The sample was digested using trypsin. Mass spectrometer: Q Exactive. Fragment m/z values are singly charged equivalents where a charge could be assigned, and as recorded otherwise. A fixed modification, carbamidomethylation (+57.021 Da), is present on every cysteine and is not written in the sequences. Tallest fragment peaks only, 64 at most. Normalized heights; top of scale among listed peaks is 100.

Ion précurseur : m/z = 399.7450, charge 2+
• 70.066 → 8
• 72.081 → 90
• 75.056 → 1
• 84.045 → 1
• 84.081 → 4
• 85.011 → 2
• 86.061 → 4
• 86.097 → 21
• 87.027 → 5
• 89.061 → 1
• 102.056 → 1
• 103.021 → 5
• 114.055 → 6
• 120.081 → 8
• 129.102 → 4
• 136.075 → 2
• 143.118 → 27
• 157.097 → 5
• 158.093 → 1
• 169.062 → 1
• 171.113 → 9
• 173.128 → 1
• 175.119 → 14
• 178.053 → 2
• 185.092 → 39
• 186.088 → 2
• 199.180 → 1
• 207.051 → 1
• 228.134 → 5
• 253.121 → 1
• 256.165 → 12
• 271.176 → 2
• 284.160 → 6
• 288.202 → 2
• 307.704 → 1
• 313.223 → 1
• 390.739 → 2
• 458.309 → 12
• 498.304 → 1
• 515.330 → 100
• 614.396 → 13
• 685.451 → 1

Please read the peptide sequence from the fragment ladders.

The neutral mass calculated from the precursor m/z 399.7450 and charge 2+ is 797.475 Da.

y series, read from the C-terminus, beginning at water plus a proton (19.018):
y1 175.119: +156.101 = R
y2 288.202: +113.083 = L/I
y4 458.309: +170.107 = tentatively A + V, or G + L/I, order unknown
y5 515.330: +57.021 = G
y6 614.396: +99.066 = V
Going from the last y ion to the whole peptide (MH+): 184.09 = tentatively P + S, order unknown

The b series goes from the N-terminus, and its starting value is a proton (1.007):
b1 114.055: +113.048 = A with the terminal +42.01
b2 185.092: +71.037 = A
b3 284.160: +99.068 = V

Partial sequence: (ac)-AAVG[170.107 Da]LR. Read L as L or I.

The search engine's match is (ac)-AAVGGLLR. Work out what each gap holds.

GL weighs 170.106, for the gap of 170.107.
Peptide mass: 797.476 Da (calculated).

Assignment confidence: 99%
Matched peaks: [(72.081, "imm(V)"), (86.061, "a1"), (86.097, "imm(L/I)"), (114.055, "b1"), (143.118, "int(AV-CO)"), (157.097, "a2"), (158.093, "y1-NH3"), (171.113, "int(AV)"), (175.119, "y1"), (185.092, "b2"), (228.134, "int(AVG)"), (256.165, "a3"), (271.176, "y2-NH3"), (284.160, "b3"), (288.202, "y2"), (307.704, "y6++"), (390.739, "precursor-H2O++"), (458.309, "y4"), (498.304, "y5-NH3"), (515.330, "y5"), (614.396, "y6")]